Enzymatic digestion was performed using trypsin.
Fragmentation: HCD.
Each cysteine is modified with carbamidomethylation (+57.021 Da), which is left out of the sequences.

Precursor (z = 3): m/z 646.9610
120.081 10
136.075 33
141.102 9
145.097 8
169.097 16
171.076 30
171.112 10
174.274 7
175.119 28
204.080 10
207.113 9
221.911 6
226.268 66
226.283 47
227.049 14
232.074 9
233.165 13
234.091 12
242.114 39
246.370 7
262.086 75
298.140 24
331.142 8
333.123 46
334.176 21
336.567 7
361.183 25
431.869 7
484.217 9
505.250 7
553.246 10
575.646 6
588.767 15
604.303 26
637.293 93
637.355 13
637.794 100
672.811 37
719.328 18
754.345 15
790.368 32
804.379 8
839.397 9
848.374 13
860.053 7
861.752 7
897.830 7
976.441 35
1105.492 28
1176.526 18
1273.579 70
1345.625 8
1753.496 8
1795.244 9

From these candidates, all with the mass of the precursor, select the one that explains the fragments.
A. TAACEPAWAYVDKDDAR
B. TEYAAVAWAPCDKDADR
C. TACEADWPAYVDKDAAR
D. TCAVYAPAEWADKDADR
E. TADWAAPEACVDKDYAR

Option D. Compare the matched b and y ions: 5 for A, 4 for B, 2 for C, 17 for D and 1 for E.

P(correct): 0.99
Assignments: 637.794: y11²⁺ isotope | 637.293: y11²⁺ | 262.086: b2 | 1273.579: y11 | 333.123: b3 | 672.811: y12²⁺ | 976.441: y8 | 136.075: immonium Y | 790.368: y7 | 1105.492: y9 | 175.119: y1 | 604.303: y5 | 361.183: y3 | 298.140: int PAE | 334.176: int AVY | 719.328: y6 | 1176.526: y10 | 169.097: int AP | 754.345: y13²⁺ | 588.767: y10²⁺ | 234.091: a2 | 171.112: int AV | 204.080: int CA-CO | 553.246: y9²⁺ | 141.102: int AP-CO | 232.074: int CA | 839.397: y15²⁺ | 484.217: int PAEW | 331.142: int CAV